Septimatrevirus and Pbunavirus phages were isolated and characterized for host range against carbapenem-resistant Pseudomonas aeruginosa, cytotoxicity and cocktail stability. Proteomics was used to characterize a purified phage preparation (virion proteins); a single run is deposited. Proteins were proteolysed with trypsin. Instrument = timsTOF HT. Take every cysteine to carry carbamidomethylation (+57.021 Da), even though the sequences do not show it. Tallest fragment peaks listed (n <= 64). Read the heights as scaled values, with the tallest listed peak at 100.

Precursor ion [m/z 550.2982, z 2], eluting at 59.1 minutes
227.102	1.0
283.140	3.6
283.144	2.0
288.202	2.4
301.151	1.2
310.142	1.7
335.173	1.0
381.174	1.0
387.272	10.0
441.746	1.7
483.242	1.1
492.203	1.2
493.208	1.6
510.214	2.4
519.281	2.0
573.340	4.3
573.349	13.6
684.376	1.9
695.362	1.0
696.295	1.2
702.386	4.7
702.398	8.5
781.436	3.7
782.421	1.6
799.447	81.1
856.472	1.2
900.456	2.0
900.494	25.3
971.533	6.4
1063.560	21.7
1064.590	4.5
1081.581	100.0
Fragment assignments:
| m/z | ion |
|---|---|
| 227.102 | PE internal |
| 283.140 | b3-H2O |
| 288.202 | y2 |
| 301.151 | b3 |
| 381.174 | b4-NH3 |
| 387.272 | y3 |
| 441.746 | y7-H2O++ |
| 573.349 | y4 |
| 696.295 | b6-NH3 |
| 702.398 | y5 |
| 781.436 | y6-H2O |
| 782.421 | y6-NH3 |
| 799.447 | y6 |
| 900.494 | y7 |
| 971.533 | y8 |
Proposed sequence: QATPEWVLR
Probability correct: 99%
Alternatives: none found
Modifications: none; Monoisotopic mass: 1098.5822 Da; Mass error: -0.3 ppm; Share of listed intensity explained: 51%; Cleavages seen: 7 of 8; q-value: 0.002; Order not fixed by the main ion series: L8-R9